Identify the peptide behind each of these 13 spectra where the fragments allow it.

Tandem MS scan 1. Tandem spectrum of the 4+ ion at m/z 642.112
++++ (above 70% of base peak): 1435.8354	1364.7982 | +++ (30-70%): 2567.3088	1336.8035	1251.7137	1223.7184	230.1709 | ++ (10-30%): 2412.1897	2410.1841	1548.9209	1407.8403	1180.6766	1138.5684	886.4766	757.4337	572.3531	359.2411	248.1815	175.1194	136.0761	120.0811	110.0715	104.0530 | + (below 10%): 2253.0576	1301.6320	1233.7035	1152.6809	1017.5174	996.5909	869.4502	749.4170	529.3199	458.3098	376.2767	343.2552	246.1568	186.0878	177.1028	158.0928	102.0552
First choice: no peptide assigned

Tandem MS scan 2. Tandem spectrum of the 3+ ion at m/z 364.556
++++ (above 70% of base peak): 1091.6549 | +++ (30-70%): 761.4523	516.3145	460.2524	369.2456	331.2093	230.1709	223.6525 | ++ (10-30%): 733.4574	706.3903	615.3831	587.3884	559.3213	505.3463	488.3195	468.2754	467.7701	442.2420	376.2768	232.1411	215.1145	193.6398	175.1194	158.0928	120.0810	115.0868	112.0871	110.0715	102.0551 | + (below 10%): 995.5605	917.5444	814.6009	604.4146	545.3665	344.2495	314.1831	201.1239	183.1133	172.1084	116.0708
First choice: [TMT6plex]-RFVEVGR
Assignment confidence: 98%
Other contenders: none in contention
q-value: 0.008
Peaks accounted for: imm E at 102.0551 | imm R-17 at 112.0871 | imm F at 120.0810 | y1-17 at 158.0928 | y1 at 175.1194 | b1^2 at 193.6398 | y2-17 at 215.1145 | tag ion at 230.1709 | y2 at 232.1411 | y3-17 at 314.1831 | y3 at 331.2093 | y4-18 at 442.2420 | y4 at 460.2524 | a2 at 505.3463 | b2-17 at 516.3145 | y5 at 559.3213 | a3 at 604.4146 | b3-17 at 615.3831 | y6 at 706.3903 | a4 at 733.4574 | b4 at 761.4523 | b6 at 917.5444 | parent at 1091.6549

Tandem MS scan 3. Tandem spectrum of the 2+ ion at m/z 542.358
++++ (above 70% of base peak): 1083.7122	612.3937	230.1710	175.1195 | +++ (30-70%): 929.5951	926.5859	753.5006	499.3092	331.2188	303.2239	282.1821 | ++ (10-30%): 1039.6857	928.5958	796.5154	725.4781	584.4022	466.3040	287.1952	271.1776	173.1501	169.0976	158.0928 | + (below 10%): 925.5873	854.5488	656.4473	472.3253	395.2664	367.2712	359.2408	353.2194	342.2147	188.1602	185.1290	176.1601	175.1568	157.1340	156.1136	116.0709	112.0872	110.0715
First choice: [TMT6plex]-TPALIALR
Assignment confidence: 95%
Other contenders: none in contention
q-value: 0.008
Peaks accounted for: imm R-17 at 112.0872 | AL-28 internal at 157.1340 | y1-17 at 158.0928 | PA internal at 169.0976 | y1 at 175.1195 | AL internal at 185.1290 | tag ion at 230.1710 | y2-17 at 271.1776 | PAL internal at 282.1821 | a1 at 303.2239 | b1 at 331.2188 | y3-17 at 342.2147 | y3 at 359.2408 | PALI internal at 395.2664 | PALIA internal at 466.3040 | y4 at 472.3253 | b3 at 499.3092 | a4 at 584.4022 | b4 at 612.3937 | y6 at 656.4473 | b5 at 725.4781 | y7 at 753.5006 | b6 at 796.5154 | parent at 1083.7122

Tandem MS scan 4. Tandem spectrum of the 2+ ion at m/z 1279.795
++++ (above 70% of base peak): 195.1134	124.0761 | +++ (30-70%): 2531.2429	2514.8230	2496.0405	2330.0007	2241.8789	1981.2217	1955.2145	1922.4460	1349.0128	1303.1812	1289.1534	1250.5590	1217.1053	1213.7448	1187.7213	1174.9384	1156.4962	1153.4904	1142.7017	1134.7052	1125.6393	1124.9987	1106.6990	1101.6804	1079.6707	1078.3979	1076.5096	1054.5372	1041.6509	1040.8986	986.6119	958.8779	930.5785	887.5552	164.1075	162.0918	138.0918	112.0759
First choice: none found

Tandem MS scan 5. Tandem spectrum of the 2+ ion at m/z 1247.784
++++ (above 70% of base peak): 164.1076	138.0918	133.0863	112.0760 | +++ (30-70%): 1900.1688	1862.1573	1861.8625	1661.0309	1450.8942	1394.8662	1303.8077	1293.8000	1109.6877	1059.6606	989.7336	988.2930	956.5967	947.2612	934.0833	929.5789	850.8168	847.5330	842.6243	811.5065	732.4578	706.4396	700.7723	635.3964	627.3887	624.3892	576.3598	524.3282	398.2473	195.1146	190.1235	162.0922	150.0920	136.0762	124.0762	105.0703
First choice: not identified

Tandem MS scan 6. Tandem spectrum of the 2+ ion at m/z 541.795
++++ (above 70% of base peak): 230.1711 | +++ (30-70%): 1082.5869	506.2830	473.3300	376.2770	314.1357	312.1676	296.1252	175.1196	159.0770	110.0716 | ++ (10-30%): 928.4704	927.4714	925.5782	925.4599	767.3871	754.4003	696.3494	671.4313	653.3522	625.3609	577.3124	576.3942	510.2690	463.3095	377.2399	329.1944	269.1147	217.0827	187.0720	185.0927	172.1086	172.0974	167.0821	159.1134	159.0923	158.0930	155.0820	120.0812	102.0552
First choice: [TMT6plex]-FEFTPGR
Assignment confidence: 45%
Other contenders: none in contention
Peaks accounted for: imm E at 102.0552 | imm F at 120.0812 | y1-17 at 158.0930 | y1 at 175.1196 | tag ion at 230.1711 | y3-17 at 312.1676 | y3 at 329.1944 | b1 at 377.2399 | b2 at 506.2830 | y5 at 577.3124 | a3 at 625.3609 | b3 at 653.3522 | b4 at 754.4003 | parent at 1082.5869

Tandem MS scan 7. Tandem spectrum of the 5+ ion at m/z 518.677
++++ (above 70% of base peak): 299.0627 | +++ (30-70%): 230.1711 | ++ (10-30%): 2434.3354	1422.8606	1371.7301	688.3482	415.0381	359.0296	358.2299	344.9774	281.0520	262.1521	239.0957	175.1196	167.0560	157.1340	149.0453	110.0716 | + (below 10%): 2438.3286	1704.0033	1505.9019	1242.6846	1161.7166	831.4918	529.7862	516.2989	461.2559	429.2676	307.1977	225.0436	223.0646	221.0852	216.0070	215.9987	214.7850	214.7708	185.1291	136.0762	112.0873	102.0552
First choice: unidentified

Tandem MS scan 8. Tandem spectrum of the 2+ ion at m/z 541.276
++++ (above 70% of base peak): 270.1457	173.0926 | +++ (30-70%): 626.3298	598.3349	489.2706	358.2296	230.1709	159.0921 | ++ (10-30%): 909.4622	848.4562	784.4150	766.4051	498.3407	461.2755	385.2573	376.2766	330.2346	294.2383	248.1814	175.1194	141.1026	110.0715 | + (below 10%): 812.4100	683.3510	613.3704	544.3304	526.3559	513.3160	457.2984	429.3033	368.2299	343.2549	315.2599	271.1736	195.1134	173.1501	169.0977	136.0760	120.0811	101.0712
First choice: unknown

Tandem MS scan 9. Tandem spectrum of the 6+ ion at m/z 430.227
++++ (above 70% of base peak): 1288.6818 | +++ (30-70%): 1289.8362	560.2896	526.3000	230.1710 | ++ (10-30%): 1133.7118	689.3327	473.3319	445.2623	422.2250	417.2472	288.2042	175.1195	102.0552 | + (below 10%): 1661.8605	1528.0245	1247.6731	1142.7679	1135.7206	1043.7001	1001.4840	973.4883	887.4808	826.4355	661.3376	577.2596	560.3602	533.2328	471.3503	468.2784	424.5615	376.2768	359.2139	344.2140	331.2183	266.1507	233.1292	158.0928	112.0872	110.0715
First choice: none found

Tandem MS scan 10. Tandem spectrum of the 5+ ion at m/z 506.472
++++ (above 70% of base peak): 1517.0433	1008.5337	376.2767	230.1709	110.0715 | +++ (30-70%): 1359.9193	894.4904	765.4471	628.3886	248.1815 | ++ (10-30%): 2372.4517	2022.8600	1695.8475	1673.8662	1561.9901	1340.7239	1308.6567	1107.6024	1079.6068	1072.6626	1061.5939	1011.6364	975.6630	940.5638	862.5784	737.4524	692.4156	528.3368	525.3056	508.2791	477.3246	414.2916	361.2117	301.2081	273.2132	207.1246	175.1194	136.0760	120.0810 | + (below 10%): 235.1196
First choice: no peptide assigned

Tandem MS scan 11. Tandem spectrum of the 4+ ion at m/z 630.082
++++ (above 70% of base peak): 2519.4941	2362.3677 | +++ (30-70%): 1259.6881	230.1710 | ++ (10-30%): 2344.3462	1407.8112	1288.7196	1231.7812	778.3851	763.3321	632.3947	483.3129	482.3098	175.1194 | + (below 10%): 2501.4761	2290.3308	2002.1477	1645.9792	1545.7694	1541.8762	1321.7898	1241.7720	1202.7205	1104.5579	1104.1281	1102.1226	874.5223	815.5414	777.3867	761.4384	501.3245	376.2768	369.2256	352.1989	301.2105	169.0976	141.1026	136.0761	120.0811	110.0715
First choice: not identified

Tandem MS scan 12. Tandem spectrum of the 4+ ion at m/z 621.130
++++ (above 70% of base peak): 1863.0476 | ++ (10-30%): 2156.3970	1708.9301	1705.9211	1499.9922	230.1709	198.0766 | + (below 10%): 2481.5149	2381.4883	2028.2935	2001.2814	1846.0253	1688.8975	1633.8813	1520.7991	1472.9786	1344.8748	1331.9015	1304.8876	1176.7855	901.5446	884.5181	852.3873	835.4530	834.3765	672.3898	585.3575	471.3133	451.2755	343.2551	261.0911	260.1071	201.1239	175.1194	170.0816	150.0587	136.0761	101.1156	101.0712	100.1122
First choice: no reliable match

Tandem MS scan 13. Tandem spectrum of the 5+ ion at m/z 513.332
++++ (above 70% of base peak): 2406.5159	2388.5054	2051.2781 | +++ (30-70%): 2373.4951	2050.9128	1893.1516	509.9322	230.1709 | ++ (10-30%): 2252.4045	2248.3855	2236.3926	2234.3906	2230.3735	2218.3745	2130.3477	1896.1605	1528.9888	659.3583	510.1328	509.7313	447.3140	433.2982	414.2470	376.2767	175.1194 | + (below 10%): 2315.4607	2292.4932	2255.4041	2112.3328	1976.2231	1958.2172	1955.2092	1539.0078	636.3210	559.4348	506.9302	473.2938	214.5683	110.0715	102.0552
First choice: [TMT6plex]-VPTPIQRK[TMT6plex]TIPVILDGK[TMT6plex]
Assignment confidence: 30%
Other contenders: none in contention
Peaks accounted for: tag ion at 230.1709 | y1 at 376.2767 | y2 at 433.2982 | parent-18^5 at 509.7313 | parent-17^5 at 509.9322 | parent-17^5+i at 510.1328 | b15-18 at 2112.3328 | b15 at 2130.3477 | y16 at 2234.3906

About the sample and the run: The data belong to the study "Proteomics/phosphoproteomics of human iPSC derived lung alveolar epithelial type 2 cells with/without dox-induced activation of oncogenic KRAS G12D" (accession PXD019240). Material from Homo sapiens was analysed. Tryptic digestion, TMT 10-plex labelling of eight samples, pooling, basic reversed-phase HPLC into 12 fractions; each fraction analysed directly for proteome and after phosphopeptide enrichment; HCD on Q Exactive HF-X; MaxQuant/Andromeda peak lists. Digest: trypsin. The experiment used Q Exactive HF-X as its mass spectrometer. The software merged each recognised isotope cluster into one peak at charge 1.